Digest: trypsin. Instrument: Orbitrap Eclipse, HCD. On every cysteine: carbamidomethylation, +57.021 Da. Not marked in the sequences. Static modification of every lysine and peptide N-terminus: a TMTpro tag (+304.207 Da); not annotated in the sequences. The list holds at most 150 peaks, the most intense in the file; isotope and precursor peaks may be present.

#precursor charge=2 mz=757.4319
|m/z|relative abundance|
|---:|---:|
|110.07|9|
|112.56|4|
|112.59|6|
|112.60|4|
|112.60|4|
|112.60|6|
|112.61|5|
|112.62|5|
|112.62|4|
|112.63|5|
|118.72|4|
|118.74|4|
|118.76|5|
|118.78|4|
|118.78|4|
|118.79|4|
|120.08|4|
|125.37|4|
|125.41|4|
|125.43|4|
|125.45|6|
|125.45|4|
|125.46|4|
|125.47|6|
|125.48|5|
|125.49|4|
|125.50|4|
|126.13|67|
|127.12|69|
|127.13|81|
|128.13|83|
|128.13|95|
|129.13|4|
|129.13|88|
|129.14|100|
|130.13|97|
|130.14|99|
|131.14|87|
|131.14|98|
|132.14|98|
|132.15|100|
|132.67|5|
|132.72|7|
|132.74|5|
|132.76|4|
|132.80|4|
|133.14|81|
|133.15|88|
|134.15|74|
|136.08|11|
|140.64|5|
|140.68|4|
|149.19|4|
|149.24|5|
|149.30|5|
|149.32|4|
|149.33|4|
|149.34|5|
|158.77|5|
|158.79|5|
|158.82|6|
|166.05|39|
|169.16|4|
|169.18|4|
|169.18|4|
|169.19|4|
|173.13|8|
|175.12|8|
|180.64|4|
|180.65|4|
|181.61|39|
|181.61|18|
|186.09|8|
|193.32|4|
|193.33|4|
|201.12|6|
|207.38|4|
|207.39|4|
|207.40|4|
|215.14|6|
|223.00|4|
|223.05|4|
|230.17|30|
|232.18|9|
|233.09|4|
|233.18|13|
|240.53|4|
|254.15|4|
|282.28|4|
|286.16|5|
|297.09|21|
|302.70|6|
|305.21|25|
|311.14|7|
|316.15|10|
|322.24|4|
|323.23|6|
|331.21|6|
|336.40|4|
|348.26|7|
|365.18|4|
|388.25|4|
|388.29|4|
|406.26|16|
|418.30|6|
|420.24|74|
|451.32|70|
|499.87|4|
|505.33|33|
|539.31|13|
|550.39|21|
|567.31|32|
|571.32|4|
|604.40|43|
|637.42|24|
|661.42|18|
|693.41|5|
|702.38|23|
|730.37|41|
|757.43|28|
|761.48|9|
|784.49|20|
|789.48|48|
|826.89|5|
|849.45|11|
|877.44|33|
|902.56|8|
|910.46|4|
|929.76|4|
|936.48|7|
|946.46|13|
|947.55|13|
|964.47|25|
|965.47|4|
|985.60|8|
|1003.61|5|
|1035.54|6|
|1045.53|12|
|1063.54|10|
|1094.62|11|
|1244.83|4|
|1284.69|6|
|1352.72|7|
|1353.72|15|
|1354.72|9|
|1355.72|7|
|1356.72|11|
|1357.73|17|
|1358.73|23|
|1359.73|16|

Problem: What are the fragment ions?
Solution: 451.32 -> y_1 +K, 550.39 -> y_2 +V, 637.42 -> y_3 +S, 784.49 -> y_4 +F, 947.55 -> y_5 +Y, 1094.62 -> y_6 +F, 420.24 -> b_1 +D, 567.31 -> b_2 +F, 730.37 -> b_3 +Y, 877.44 -> b_4 +F, 964.47 -> b_5 +S, 1063.54 -> b_6 +V, 946.46 -> b_5-H2O, 1045.53 -> b_6-H2O, 539.31 -> a_2, 702.38 -> a_3, 849.45 -> a_4, 936.48 -> a_5, 1035.54 -> a_6, 757.43 -> prec 2+, 120.08 -> F immonium, 136.08 -> Y immonium, 305.21 -> cleaved tag, 126.13 -> tag reporter, 127.12 -> tag reporter, 127.13 -> tag reporter, 128.13 -> tag reporter, 128.13 -> tag reporter, 129.13 -> tag reporter, 129.13 -> tag reporter, 129.14 -> tag reporter, 130.13 -> tag reporter, 130.14 -> tag reporter, 131.14 -> tag reporter, 131.14 -> tag reporter, 132.14 -> tag reporter, 132.15 -> tag reporter, 133.14 -> tag reporter, 133.15 -> tag reporter, 134.15 -> tag reporter, 965.47 -> b_5 M+1

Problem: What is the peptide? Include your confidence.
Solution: DFYFSVK
P(correct): 99%